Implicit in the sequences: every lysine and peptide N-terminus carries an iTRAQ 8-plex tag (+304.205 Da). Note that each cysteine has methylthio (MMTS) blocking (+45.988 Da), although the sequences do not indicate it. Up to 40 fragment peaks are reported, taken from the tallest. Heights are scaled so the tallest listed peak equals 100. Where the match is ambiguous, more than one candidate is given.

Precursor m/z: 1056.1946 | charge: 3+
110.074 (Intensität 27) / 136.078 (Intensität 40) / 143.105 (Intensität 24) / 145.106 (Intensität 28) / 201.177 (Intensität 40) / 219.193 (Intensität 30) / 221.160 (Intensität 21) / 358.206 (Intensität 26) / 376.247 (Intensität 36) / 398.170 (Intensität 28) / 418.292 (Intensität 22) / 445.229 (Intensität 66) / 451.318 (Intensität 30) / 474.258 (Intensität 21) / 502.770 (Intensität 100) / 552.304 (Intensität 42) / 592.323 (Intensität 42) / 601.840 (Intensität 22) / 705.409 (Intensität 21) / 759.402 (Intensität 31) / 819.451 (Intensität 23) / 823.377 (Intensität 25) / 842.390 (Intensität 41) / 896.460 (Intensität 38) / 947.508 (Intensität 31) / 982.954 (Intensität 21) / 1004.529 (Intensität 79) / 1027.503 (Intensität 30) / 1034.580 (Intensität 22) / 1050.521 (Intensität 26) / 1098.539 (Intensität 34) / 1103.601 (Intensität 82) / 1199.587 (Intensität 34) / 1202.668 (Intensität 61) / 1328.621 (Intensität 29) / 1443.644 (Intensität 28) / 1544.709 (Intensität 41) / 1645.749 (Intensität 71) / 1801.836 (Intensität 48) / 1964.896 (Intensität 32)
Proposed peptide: ATDLNQGVVYGVTTDETAMHEELVNR
Posterior probability: 99%
Share of listed intensity explained: 60%; Cleavages seen: 18 of 25; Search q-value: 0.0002
Fragment assignments:
- 136.078: imm(Y)
- 376.247: b1
- 592.323: b3
- 705.409: b4
- 759.402: y6
- 819.451: b5
- 823.377: y14++
- 896.460: y7
- 947.508: b6
- 982.954: y17++
- 1004.529: b7
- 1027.503: y8
- 1050.521: precursor-NH3+++
- 1098.539: y9
- 1103.601: b8
- 1199.587: y10
- 1202.668: b9
- 1328.621: y11
- 1443.644: y12
- 1544.709: y13
- 1645.749: y14
- 1801.836: y16
- 1964.896: y17

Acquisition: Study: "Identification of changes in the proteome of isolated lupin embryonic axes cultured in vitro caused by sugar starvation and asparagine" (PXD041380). Organisms in this study: Lupinus albus and Lupinus mutabilis. The study asks how sugar starvation and asparagine feeding change the proteome of lupin embryonic axes, with a focus on lipid breakdown, peroxisomes and autophagy. Embryonic axes of white lupin and Andean lupin were isolated from imbibed seeds and cultured for 96 h in the dark on Heller medium with or without 60 mM sucrose, each with or without 35 mM asparagine. Proteins were compared by multiplexed iTRAQ labelling in three independent experiments. Experimental condition: material: embryonic axes; time: 96 h in vitro culture; medium: Heller medium. The peptides come from proteins digested with trypsin. The data come from Q Exactive.